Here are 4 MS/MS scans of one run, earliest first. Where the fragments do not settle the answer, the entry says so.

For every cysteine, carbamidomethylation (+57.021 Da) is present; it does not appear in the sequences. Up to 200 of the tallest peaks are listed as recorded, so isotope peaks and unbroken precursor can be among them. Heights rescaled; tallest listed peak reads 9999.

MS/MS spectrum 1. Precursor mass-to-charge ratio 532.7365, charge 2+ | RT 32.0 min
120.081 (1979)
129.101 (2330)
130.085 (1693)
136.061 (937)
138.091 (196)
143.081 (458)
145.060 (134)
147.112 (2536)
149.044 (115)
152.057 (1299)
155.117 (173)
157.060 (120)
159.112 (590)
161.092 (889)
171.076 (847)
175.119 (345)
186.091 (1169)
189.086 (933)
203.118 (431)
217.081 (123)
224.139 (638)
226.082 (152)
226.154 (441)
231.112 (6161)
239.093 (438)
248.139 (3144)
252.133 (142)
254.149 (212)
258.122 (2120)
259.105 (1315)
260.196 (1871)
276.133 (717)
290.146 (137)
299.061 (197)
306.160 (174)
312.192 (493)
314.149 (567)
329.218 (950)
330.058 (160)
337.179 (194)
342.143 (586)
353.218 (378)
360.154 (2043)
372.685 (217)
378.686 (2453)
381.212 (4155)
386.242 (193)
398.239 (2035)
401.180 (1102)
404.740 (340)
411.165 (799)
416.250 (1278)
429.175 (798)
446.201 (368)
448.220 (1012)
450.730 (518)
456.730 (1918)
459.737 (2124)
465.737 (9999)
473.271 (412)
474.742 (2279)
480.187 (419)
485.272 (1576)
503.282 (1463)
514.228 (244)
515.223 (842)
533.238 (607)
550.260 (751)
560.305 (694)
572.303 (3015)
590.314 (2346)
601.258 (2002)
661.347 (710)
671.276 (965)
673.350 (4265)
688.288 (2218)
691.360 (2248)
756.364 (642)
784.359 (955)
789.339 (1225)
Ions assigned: 147.11 -> y1, 260.20 -> y2, 514.23 -> y4, 601.26 -> y5, 688.29 -> y6, 789.34 -> y7, 276.13 -> b2, 129.10 -> y1-H2O, 130.09 -> y1-NH3, 329.22 -> y3-H3PO4, 416.25 -> y4-H3PO4, 503.28 -> y5-H3PO4, 590.31 -> y6-H3PO4, 691.36 -> y7-H3PO4, 258.12 -> b2-H2O, 259.11 -> b2-NH3, 360.15 -> b3-NH3, 446.20 -> b4-H2O, 248.14 -> a2, 120.08 -> imm F
Suggested sequence: QFTSSSS(+79.97)IK (prob. 80%); alternatively QFTSSS(+79.97)SIK (prob. 20%)
Same sequence; the site is what is uncertain.
Taxon: Homo sapiens
Precursor neutral mass: 1063.458 Da

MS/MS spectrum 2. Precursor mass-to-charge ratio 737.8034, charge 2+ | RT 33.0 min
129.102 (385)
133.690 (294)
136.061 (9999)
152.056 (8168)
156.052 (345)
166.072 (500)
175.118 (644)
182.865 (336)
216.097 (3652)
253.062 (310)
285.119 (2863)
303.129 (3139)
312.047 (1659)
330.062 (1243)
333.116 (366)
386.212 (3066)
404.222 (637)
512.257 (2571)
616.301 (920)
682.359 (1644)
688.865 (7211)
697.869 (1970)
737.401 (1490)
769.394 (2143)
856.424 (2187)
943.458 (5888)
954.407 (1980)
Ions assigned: 175.12 -> y1, 386.21 -> y3, 954.41 -> y9, 216.10 -> b2, 303.13 -> b3, 512.26 -> y5-H3PO4, 682.36 -> y7-H3PO4, 769.39 -> y8-H3PO4, 856.42 -> y9-H3PO4, 943.46 -> y10-H3PO4, 285.12 -> b3-H2O
Suggested sequence: TNSMSSSGLGS(+79.97)PNR (prob. 99%)
Mass error: +0.2 ppm
Taxon: Homo sapiens
Precursor neutral mass: 1473.592 Da

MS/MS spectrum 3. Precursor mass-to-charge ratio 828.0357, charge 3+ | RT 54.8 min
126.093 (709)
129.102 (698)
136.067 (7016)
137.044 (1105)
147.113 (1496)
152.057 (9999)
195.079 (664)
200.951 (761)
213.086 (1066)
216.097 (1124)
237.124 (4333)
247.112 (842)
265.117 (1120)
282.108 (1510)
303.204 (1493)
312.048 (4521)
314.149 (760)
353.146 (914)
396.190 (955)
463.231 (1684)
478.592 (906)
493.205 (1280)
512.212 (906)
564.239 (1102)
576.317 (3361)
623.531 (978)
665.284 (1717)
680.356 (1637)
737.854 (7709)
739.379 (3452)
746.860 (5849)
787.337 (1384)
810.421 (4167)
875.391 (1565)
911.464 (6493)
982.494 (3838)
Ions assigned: 147.11 -> y1, 303.20 -> y3, 463.23 -> y4, 576.32 -> y5, 739.38 -> y6, 810.42 -> y7, 911.46 -> y8, 982.49 -> y9, 265.12 -> b2, 665.28 -> b6, 129.10 -> y1-H2O, 746.86 -> y15-H3PO4^2+, 787.34 -> y15-NH3^2+, 875.39 -> b8-NH3, 237.12 -> a2, 213.09 -> int(PD), 216.10 -> int(NT), 493.21 -> int(YNTN)
Suggested sequence: TYNTNAQVPDS(+79.97)AGTATAYLCGVK (prob. 90%); alternatively TYNTNAQVPDSAGT(+79.97)ATAYLCGVK (prob. 5%)
Same sequence; the site is what is uncertain.
Mass error: -1.2 ppm
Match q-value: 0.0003
Taxon: Homo sapiens
Precursor neutral mass: 2481.085 Da

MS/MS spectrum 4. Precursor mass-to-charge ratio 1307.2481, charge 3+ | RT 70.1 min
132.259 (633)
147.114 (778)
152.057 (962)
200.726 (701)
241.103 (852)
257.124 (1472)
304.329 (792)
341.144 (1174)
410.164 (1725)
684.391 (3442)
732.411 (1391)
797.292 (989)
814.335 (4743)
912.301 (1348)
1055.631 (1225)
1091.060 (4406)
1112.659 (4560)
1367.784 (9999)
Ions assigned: 147.11 -> y1, 732.41 -> y6, 1055.63 -> y9, 1112.66 -> y10, 1367.78 -> y13, 684.39 -> y13^2+, 1091.06 -> y21-H3PO4^2+, 257.12 -> int(QQ), 341.14 -> int(PQD)
Suggested sequence: TFQQIQEEEDDDYPGSYS(+79.97)PQDPSAGPLLTEELIK (prob. 50%); alternatively TFQQIQEEEDDDYPGS(+79.97)YSPQDPSAGPLLTEELIK (prob. 10%); alternatively something unlisted (prob. 40%)
Same sequence; the site is what is uncertain.
Precursor neutral mass: 3918.722 Da

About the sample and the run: Sample from Homo sapiens. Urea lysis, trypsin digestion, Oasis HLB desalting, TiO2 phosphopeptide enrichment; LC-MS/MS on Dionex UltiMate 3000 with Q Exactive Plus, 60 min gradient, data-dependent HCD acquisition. The sample: material: cancer cell line. The peptides result from digestion with trypsin. MS used: Q Exactive Plus.